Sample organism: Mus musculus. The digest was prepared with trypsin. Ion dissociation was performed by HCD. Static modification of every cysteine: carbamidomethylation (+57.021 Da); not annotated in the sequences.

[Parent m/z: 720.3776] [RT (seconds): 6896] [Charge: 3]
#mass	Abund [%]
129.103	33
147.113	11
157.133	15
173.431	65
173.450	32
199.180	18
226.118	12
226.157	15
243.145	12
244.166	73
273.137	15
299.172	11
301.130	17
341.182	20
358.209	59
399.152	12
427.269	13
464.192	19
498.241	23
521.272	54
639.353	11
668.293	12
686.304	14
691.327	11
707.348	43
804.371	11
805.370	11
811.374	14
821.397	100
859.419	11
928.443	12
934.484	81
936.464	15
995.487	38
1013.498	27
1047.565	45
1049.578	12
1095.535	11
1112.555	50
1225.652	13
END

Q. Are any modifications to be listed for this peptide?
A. Yes, record deamidation on N6.

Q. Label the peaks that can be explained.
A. y1 +K at 147.113 | y2 +P at 244.166 | y3 +N at 358.209 | y4 +Y at 521.272 | y5 +W at 707.348 | y6 +N at 821.397 | y7 +L at 934.484 | y8 +L at 1047.565 | b3 +IAN at 299.172 | b4 +K at 427.269 | b6 +PN[+0.9840] at 639.353 | b10 at 1013.498 | b11 +V at 1112.555 | b12 +L at 1225.652 | y1-18 at 129.103 | y2-18 at 226.157 | y3-17 at 341.182 | y6-17 at 804.371 | b10-18 at 995.487 | b10-18^2 at 498.241 | b11-17 at 1095.535 | a2 at 157.133 | NK internal at 243.145 | NW-28 internal at 273.137 | NW internal at 301.130 | PN[+0.9840]AD internal at 399.152 | NWY internal at 464.192 | y6-17 isotope at 805.370

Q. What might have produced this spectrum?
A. IANKPN[+0.9840]ADTSVLLNWYNPK
Confidence: 0.95

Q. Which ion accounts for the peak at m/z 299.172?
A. That's b3 at m/z 299.172, in other words the first 3 residues (IAN), charge 1+.

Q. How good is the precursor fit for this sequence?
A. Calculated m/z: 720.3759; error: +2.4 ppm.

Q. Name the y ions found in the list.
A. y1, y2, y3, y4, y5, y6, y7 and y8.

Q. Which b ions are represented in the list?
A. b3, b4, b6, b10, b11 and b12.